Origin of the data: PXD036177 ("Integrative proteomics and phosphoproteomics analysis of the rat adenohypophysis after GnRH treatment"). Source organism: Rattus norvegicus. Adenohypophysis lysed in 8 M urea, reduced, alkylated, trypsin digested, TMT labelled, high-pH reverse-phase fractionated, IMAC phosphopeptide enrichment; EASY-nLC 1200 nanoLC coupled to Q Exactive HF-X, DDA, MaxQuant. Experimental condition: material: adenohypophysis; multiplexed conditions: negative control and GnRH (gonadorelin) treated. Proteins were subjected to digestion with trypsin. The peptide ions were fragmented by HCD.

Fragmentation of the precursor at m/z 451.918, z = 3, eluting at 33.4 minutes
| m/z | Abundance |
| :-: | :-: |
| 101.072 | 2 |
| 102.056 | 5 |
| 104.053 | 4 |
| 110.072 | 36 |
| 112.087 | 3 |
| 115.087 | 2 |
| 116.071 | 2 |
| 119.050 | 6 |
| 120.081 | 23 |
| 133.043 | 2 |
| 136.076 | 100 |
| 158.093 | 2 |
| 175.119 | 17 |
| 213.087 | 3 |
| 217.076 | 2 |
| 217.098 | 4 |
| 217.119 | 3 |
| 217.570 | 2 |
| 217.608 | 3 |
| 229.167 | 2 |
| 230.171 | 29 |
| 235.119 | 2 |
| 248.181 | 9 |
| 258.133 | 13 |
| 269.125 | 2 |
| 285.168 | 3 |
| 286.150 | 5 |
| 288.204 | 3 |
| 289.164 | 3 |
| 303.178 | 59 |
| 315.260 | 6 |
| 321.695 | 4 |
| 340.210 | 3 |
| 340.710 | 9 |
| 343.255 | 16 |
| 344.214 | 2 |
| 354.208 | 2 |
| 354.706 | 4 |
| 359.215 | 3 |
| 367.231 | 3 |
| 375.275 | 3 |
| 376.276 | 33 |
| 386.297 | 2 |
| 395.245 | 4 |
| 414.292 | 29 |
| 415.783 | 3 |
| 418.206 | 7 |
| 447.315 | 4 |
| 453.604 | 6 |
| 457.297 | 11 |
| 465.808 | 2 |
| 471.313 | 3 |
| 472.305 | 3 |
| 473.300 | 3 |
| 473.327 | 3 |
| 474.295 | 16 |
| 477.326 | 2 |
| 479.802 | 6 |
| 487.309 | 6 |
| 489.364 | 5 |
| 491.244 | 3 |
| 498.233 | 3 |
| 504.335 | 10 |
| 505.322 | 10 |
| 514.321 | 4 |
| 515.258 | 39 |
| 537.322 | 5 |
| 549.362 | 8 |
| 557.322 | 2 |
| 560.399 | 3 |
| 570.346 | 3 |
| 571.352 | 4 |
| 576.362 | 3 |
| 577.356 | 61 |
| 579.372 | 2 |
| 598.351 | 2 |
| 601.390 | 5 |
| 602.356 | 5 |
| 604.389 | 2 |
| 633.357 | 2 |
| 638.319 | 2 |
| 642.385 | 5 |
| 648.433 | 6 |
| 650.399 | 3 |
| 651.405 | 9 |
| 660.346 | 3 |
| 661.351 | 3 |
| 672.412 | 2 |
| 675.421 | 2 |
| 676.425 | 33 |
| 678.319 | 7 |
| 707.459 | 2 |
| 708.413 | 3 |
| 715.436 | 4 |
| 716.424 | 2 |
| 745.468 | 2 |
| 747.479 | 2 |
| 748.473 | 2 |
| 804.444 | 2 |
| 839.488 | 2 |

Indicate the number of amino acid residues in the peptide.
Peptide length = 9 residues.

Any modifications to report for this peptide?
Yes - a TMT 6/10/11-plex tag on the N-terminus.

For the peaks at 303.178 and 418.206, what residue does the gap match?
gap=115.028; residue=aspartate (D); residue mass=115.027

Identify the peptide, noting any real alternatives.
[+229.1629]-IAYVYPDQR
ID confidence: 0.99

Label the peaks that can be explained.
101.072  Imm-Q
112.087  Imm-R-NH3
136.076  Imm-Y
158.093  y1-NH3
175.119  y1
213.087  internal-PD
230.171  whole tag
258.133  y4²⁺
285.168  y2-H2O
286.150  y2-NH3
303.178  y2
315.260  a1
343.255  b1
386.297  a2
414.292  b2
418.206  y3
498.233  y4-NH3
515.258  y4
549.362  a3
577.356  b3
648.433  a4
676.425  b4
678.319  y5
839.488  b5

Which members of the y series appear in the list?
y1, y2, y3, y4 and y5.

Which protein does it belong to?
Histone-lysine N-methyltransferase SETD7 (Setd7, A0A8I6A0F7), residues 145 to 153 (shared; other genes: 1).

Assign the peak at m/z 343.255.
Peak m/z 343.255 -> b1: the first residue (I), charge 1+.